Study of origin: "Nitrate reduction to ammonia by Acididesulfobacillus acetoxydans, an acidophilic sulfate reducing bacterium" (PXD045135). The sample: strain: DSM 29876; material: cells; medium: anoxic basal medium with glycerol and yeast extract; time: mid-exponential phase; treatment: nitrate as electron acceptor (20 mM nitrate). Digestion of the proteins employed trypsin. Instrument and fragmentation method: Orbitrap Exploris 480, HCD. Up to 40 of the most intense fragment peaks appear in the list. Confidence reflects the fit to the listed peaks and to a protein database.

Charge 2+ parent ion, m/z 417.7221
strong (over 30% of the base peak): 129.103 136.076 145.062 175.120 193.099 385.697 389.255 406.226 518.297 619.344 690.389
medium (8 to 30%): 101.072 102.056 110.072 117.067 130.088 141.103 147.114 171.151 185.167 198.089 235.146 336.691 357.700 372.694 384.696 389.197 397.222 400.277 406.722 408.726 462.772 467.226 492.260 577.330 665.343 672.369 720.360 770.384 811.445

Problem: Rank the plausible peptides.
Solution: GSATETLR - almost certain

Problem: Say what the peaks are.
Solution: imm. E 102.056 | a2 117.067 | b2 145.062 | y1 175.120 | b3-H2O 198.089 | y6-H2O 2+ 336.691 | y3 389.255 | y4 518.297 | y5 619.344 | y6-H2O 672.369 | y6 690.389

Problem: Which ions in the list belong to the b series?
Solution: b2.

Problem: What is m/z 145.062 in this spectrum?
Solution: At m/z 145.062 the ion is b2, which denotes the first 2 residues (GS), charge 1+.